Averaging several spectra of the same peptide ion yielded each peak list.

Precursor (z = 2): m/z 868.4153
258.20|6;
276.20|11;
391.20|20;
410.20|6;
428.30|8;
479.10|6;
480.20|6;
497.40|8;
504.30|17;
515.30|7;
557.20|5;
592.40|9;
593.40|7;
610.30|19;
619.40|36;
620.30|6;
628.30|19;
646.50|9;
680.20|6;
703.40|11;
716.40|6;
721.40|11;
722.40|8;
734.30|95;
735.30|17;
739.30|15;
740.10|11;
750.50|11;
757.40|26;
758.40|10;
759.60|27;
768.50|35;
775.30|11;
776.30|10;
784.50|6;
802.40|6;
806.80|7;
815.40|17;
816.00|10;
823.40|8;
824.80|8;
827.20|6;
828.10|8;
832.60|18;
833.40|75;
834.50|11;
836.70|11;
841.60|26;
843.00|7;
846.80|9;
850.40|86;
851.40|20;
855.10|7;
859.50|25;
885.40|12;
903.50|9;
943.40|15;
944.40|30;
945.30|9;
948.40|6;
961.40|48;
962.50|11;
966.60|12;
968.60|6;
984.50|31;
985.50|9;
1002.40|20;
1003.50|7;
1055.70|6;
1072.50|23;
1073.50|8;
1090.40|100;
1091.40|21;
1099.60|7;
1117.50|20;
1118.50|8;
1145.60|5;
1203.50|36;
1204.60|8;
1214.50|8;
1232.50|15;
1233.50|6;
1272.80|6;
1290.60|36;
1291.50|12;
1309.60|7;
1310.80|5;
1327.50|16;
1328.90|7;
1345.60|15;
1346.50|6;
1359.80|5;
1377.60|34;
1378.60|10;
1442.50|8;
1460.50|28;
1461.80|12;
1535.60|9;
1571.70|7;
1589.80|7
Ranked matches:
#1 SLGTSSLEQVDDLDEK: 99%
Mods: none
Formula: C71H118N18O32
Source protein: Nucleoporin nup82 (nup82, Q9P382)
Protein's organism: Schizosaccharomyces pombe
Order not fixed by the main ion series: G3-T4
Peak identities:
y2: 276.20
y3: 391.20
y4: 504.30
b6-H2O: 515.30
y5: 619.40
y5 isotope: 620.30
b7-H2O: 628.30
y6-H2O: 716.40
y6: 734.30
y6 isotope: 735.30
b8-H2O: 757.40
b8-H2O isotope: 758.40
y14^2: 768.50
b8: 775.30
y15^2: 824.80
y7: 833.40
y7 isotope: 834.50
prec-H2O^2: 859.50
b9-H2O: 885.40
b9: 903.50
y8-H2O: 943.40
y8-NH3: 944.40
y8-NH3 isotope: 945.30
y8: 961.40
y8 isotope: 962.50
b10-H2O: 984.50
b10-H2O isotope: 985.50
b10: 1002.40
b10 isotope: 1003.50
y9: 1090.40
y9 isotope: 1091.40
b11-H2O: 1099.60
b11: 1117.50
b11 isotope: 1118.50
y10: 1203.50
y10 isotope: 1204.60
b12-H2O: 1214.50
b12: 1232.50
b12 isotope: 1233.50
y11: 1290.60
y11 isotope: 1291.50
b13: 1345.60
b13 isotope: 1346.50
y12: 1377.60
y12 isotope: 1378.60
y14: 1535.60
b15-H2O: 1571.70
b15: 1589.80

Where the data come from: Sample origin: Schizosaccharomyces pombe. The technique used to fragment the peptides was CID. Fragment tolerance: 0.5 m/z.